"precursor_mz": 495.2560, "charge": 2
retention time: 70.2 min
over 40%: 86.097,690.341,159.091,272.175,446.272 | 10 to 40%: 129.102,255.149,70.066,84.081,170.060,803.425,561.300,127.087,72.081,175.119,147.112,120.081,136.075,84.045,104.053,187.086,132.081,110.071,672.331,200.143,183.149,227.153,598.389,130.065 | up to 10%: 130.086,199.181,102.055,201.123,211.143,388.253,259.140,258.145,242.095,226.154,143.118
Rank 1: WVEEGITR - highly likely, 90%
Theoretical neutral mass: 988.4978 Da
Matched intensity: 34%
Backbone bonds with an ion: 3 of 7
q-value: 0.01
Protein match: Uncharacterized protein (MEDL_68488, A0A8S3VIT4)
Residues: 125-132
Organism: Mytilus edulis
Observed mass: 988.497 Da
Identified fragments: 175.119 [y_1], 446.272 [y_4], 803.425 [y_7], 259.140 [y_2-NH3], 72.081 [imm V], 84.045 [imm E-H2O], 86.097 [imm L/I], 102.055 [imm E], 159.091 [imm W]

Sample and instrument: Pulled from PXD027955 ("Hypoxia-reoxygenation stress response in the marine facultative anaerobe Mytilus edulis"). The sample was obtained from Mytilus edulis. Proteins were cut into peptides with trypsin. Measurements were performed with Q Exactive as the instrument.